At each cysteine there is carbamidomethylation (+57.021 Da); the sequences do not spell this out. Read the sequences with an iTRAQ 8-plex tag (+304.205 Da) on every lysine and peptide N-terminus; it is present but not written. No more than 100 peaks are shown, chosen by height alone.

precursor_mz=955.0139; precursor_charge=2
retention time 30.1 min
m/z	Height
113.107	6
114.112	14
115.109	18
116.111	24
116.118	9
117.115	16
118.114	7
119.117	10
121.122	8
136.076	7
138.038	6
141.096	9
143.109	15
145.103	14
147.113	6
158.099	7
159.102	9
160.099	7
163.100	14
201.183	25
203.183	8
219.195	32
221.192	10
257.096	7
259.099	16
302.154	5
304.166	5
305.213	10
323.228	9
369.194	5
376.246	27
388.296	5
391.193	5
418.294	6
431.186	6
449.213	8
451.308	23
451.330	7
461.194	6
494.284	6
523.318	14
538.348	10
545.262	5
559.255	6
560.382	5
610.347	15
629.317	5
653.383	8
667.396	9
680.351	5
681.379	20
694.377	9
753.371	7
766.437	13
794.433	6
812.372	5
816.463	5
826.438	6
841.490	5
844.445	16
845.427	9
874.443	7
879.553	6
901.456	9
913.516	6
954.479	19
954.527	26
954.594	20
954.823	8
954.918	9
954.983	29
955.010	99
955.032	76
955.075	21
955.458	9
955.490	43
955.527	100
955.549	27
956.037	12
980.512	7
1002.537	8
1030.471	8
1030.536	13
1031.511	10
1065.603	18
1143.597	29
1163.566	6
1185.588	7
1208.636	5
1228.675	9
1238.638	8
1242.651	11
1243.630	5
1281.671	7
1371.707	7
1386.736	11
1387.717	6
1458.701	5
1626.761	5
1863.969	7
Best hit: AFSAYGEIVESK (prob. 0.98)
Theoretical neutral mass: 1908.0454 Da
Intensity explained: 37%
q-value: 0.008
Order taken from the database: none
Peak identities:
  955.032 prec^2+
  1143.597 b8
  376.246 b1
  116.111 tag reporter
  451.308 y1
  681.379 b4
  1065.603 y7
  115.109 tag reporter
  117.115 tag reporter
  844.445 b5
  610.347 b3
  114.112 tag reporter
  523.318 b2
  766.437 y4
  1030.536 b7
  1242.651 b9
  1386.736 y10
  538.348 y2
  305.213 whole tag
  119.117 tag reporter
  901.456 b6
  116.118 tag reporter
  667.396 y3
  1228.675 y8
  653.383 a4
  121.122 tag reporter
  1281.671 y9-H2O
  1371.707 b10
  118.114 tag reporter
  136.076 imm Y
  113.107 tag reporter
  879.553 y5
  826.438 b5-H2O
  1387.717 y10 isotope
  1458.701 b11

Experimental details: Sample source (organism): Arachis hypogaea. Conditions of this sample: run type: fraction series; material: shell; extract: high-pH reversed-phase peptide fraction; itraq channels: mixed treatment conditions. Peptides were produced with trypsin as the protease. The mass spectrometer was TripleTOF 5600.